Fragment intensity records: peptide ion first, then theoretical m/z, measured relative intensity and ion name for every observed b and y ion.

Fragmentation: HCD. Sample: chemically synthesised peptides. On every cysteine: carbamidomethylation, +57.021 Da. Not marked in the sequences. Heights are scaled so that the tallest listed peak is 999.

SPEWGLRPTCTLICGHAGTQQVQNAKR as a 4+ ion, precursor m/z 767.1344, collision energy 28
918.134 | 999 y24(3+)
856.108 | 764 y23(3+)
314.135 | 529 b3
961.148 | 470 y25(3+)
185.092 | 411 b2
777.881 | 411 y14(2+)
834.423 | 353 y15(2+)
616.353 | 294 y5
175.119 | 235 y1
1129.607 | 235 y10
1200.644 | 235 y11
843.480 | 176 y7
643.303 | 118 b11(2+)
697.866 | 118 y13(2+)
715.421 | 118 y6
747.372 | 118 y20(3+)
837.101 | 118 y22(3+)
890.965 | 118 y16(2+)
941.489 | 118 y17(2+)
1021.505 | 118 y18(2+)
1112.025 | 118 b20(2+)
1120.555 | 118 y20(2+)
1198.605 | 118 y21(2+)
488.294 | 59 y4
557.235 | 59 b5
594.313 | 59 y16(3+)
600.826 | 59 y11(2+)
622.631 | 59 b16(3+)
669.355 | 59 y12(2+)
699.845 | 59 b12(2+)
756.387 | 59 b13(2+)
836.403 | 59 b14(2+)
1024.521 | 59 b9
1072.586 | 59 y9
1176.055 | 59 b21(2+)

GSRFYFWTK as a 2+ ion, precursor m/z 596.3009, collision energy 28
944.441 | 999 b7
248.160 | 669 y2
758.362 | 629 b6
1045.489 | 529 b8
147.113 | 470 y1
434.240 | 180 y3
611.294 | 140 b5
472.724 | 100 b7(2+)
581.308 | 80 y4
891.440 | 80 y6
301.162 | 70 b3
379.685 | 40 b6(2+)
523.248 | 40 b8(2+)
448.230 | 30 b4
744.372 | 30 y5
145.061 | 20 b2

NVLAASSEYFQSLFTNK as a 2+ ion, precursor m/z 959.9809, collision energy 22
1450.685 | 999 y12
1521.722 | 749 y13
327.203 | 719 b3
1592.759 | 709 y14
853.425 | 679 y15(2+)
509.272 | 649 y4
1363.653 | 629 y11
214.119 | 549 b2
398.240 | 549 b4
1147.578 | 549 y9
984.515 | 490 y8
362.203 | 440 y3
709.388 | 420 y6
1276.621 | 390 y10
469.277 | 370 b5
837.446 | 260 y7
1705.843 | 240 y15
556.309 | 230 b6
935.447 | 170 b9
261.156 | 150 y2
622.356 | 140 y5
1082.515 | 140 b10
1210.574 | 140 b11
1557.758 | 140 b14
772.384 | 110 b8
796.883 | 90 y14(2+)
147.113 | 80 y1
1297.606 | 80 b12
643.341 | 50 b7
1410.690 | 50 b13
1658.806 | 40 b15

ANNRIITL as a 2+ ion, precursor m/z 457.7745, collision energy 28
682.399 | 999 b6
233.150 | 816 y2
132.102 | 483 y1
569.315 | 450 b5
783.447 | 333 b7
456.231 | 216 b4
729.462 | 216 y6
392.227 | 83 b7(2+)
186.087 | 67 b2
843.505 | 67 y7
285.161 | 50 b5(2+)
615.419 | 50 y5
341.703 | 17 b6(2+)

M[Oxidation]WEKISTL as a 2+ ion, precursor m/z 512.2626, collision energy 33
132.102 | 999 y1
233.150 | 939 y2
690.403 | 909 y6
334.122 | 669 b2
463.165 | 539 b3
561.361 | 480 y5
704.344 | 420 b5
791.376 | 330 b6
876.483 | 270 y7
591.260 | 240 b4
892.423 | 120 b7
320.182 | 110 y3
396.191 | 50 b6(2+)
446.715 | 40 b7(2+)

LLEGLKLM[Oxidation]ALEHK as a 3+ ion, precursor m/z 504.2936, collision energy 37
284.172 | 999 y2
227.175 | 629 b2
857.455 | 549 y7
642.853 | 430 y11(2+)
597.336 | 370 y5
744.371 | 370 y6
147.113 | 350 y1
493.279 | 330 y8(2+)
578.331 | 330 y10(2+)
413.214 | 210 y3
985.550 | 200 y8
526.298 | 180 y4
699.395 | 170 y12(2+)
207.111 | 20 y3(2+)
429.231 | 20 y7(2+)
549.821 | 20 y9(2+)
1155.655 | 20 y10

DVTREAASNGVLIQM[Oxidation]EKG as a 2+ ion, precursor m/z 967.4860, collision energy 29
1100.533 | 999 b11
1213.617 | 999 b12
1326.701 | 999 b13
204.134 | 714 y2
480.212 | 571 y4
608.271 | 571 y5
721.355 | 428 y6
834.439 | 428 y7
909.973 | 428 y17(2+)
333.177 | 285 y3
501.236 | 285 b10(2+)
550.770 | 285 b11(2+)
607.312 | 285 b12(2+)
672.331 | 285 b6
743.368 | 285 b7
944.443 | 285 b9
1001.465 | 285 b10
1454.760 | 285 b14

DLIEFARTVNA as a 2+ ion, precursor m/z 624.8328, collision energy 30
907.463 | 999 y8
229.118 | 659 b2
778.421 | 659 y7
631.352 | 310 y6
1020.547 | 260 y9
342.202 | 230 b3
204.098 | 220 y2
1045.568 | 210 b9
560.315 | 120 y5
946.499 | 100 b8
471.245 | 80 b4
845.452 | 40 b7
423.229 | 20 b7(2+)
473.753 | 20 b8(2+)
389.714 | 10 y7(2+)
618.313 | 10 b5

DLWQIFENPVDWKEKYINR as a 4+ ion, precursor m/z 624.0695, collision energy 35
724.388 | 999 y11(2+)
626.328 | 577 y9(2+)
483.261 | 494 y11(3+)
568.814 | 453 y8(2+)
229.118 | 422 b2
781.410 | 360 y12(2+)
919.465 | 350 y14(2+)
565.309 | 278 y4
415.198 | 258 b3
845.931 | 247 y13(2+)
175.119 | 237 y1
822.447 | 227 y6
675.862 | 216 y10(2+)
402.246 | 196 y3
543.256 | 185 b4
693.404 | 185 y5
289.162 | 175 y2
976.007 | 165 y15(2+)
475.775 | 155 y7(2+)
950.542 | 93 y7
656.340 | 82 b5
521.276 | 62 y12(3+)
613.313 | 51 y14(3+)
347.206 | 41 y5(2+)
411.727 | 31 y6(2+)
379.545 | 21 y8(3+)
651.007 | 21 y15(3+)
803.409 | 21 b6
1040.036 | 21 y16(2+)
417.888 | 10 y9(3+)